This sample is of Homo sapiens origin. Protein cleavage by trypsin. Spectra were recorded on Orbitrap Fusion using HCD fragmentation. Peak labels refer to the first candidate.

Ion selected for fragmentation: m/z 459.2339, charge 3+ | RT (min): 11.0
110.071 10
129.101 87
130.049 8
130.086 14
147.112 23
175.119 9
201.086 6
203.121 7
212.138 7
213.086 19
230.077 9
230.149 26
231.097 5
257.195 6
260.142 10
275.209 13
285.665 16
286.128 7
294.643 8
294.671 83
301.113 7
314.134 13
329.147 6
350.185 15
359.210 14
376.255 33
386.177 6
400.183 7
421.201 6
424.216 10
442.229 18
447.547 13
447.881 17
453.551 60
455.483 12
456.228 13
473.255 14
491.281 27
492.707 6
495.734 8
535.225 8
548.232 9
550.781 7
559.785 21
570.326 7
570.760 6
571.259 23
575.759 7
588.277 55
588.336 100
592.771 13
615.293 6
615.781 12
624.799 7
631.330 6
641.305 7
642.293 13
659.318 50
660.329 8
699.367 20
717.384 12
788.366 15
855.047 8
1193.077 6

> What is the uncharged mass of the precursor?
Applying (m/z − 1.00728) × 3 yields 1374.680 Da.

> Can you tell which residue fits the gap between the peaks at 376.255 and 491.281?
The residue matching the gap of 115.026 is aspartate (D), residue mass 115.027.

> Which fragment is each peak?
mz,ion
147.11,y1 +K
275.21,y2 +K
376.26,y3 +T
491.28,y4 +D
588.34,y5 +P
294.67,y5²⁺
717.38,y6 +E
260.14,b2 +KM
359.21,b3 +V
473.26,b4 +N
588.28,b5 +D
294.64,b5²⁺
659.32,b6 +A
788.37,b7 +E
615.29,b11²⁺
129.10,y1-H2O
130.09,y1-NH3
257.20,y2-H2O
570.33,y5-H2O
285.67,y5-H2O²⁺
699.37,y6-H2O
350.19,y6-H2O²⁺
615.78,y11-NH3²⁺
456.23,b4-NH3
571.26,b5-NH3
286.13,b5-NH3²⁺
641.31,b6-H2O
642.29,b6-NH3
201.09,internal AE
212.14,internal TK-H2O
213.09,internal PD
230.08,internal ND
230.15,internal TK
301.11,internal NDA
314.13,internal PDT
329.15,internal VND
400.18,internal VNDA
442.23,internal PDTK

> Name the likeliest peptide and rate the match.
KMVNDAEPDTKK
Estimated confidence: secure, 99%
Lower-ranked matches: none close